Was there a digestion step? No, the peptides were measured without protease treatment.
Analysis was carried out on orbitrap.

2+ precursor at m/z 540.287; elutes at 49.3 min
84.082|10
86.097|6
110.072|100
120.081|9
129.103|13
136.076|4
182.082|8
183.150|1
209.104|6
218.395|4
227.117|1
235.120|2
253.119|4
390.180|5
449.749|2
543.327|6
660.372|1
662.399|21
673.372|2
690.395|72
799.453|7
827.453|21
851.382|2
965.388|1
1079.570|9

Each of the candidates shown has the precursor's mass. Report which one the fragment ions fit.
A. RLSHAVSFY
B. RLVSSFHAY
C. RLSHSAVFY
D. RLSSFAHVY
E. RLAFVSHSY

Answer: B, RLVSSFHAY. How many b and y ions does each candidate match? 2 for A, 7 for B, 2 for C, 2 for D and 2 for E.

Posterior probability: 99%
Peak labels:
86.10	imm L/I
110.07	imm H
120.08	imm F
136.08	imm Y
182.08	y1
209.10	internal-HA
253.12	y2
390.18	y3
449.75	b8 2+
543.33	b5
662.40	a6
673.37	b6-NH3
690.40	b6
827.45	b7
1079.57	precursor